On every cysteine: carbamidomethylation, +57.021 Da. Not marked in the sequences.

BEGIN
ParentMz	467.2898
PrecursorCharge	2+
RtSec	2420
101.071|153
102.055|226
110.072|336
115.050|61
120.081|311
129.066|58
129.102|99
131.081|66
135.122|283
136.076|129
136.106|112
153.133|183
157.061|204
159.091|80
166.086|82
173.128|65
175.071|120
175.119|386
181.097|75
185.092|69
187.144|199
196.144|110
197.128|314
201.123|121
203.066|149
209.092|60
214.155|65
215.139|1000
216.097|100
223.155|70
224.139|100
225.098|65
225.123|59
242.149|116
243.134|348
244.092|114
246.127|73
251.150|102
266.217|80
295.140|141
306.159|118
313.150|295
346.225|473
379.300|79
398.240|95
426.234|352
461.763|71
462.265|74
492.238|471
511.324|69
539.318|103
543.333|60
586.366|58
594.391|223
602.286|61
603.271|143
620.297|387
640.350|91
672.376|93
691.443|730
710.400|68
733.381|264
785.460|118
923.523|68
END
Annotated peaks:
| m/z | ion |
|---|---|
| 153.133 | y1 +K[Label:13C(6)] |
| 266.217 | y2 +L |
| 379.300 | y3 +L |
| 594.391 | y5 +SQ |
| 691.443 | y6 +P |
| 346.225 | y6++ |
| 243.134 | b2 +LE |
| 135.122 | y1-H2O |
| 136.106 | y1-NH3 |
| 225.123 | b2-H2O |
| 215.139 | a2 |
| 295.140 | int PSQ-H2O |
| 313.150 | int PSQ |
| 426.234 | int PSQL |
| 539.318 | int PSQLL |
| 101.071 | imm Q |
| 102.055 | imm E |
Candidate: LEPSQLLK[Label:13C(6)]
Reliability: 0.99
PTMs: a heavy SILAC label on K8 | Formula: C36[13C]6H74N10O13 | Monoisotopic mass: 932.5638 Da | Precursor mass error: +1.3 ppm | Matched intensity: 44% | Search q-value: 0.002 | Source protein: Titin (Ttn, A2ASS6) | Position in protein: 5193-5200 | Species: Mus musculus | Neutral mass: 932.565 Da | Residues the ladder does not order: L1-E2, S4-Q5

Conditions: Sample from Mus musculus. Enzyme used for proteolysis: trypsin. Fragmentation by HCD.